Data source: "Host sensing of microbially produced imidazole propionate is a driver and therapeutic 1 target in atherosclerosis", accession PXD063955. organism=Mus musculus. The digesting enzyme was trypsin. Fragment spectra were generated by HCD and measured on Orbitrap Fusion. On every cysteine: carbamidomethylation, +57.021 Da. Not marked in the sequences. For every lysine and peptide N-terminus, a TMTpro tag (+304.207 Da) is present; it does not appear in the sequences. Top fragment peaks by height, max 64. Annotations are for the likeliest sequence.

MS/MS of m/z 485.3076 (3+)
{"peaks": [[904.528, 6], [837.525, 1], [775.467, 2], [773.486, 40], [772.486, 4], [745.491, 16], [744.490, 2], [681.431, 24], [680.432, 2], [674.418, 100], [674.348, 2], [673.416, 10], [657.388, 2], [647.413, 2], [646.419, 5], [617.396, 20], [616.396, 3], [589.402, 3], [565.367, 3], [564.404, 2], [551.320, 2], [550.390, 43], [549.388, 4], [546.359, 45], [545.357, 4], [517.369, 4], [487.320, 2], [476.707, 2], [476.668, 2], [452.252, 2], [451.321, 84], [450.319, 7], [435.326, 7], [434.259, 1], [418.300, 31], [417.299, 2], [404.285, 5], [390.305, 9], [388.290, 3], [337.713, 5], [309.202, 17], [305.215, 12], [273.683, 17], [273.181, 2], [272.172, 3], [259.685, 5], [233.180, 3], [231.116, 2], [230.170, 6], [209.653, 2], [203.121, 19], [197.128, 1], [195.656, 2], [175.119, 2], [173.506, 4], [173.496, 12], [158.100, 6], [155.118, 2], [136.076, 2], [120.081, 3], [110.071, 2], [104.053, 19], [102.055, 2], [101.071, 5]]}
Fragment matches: 101.071 imm(Q), 104.053 imm(M), 203.121 internal-VM-CO, 231.116 internal-VM, 305.215 tag ion, 390.305 a1+, 418.300 b1+, 451.321 y1+, 546.359 b2+, 550.390 y2+, 589.402 a3+, 617.396 b3+, 646.419 a4+, 657.388 b4-NH3+, 674.418 b4+, 681.431 y3+, 745.491 a5+, 773.486 b5+, 837.525 y5+, 904.528 b6+
Best match: LQAGVMVK
Est. probability: 0.99
Competing matches: none in contention
Calculated mass: 1452.8984 Da
Intensity explained: 74%
Bonds covered: 7 of 7
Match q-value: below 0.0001
Protein match: Protein CIP2A (Cip2a, Q8BWY9)
Precursor neutral mass: 1452.901 Da
Residues whose order the peaks leave open: none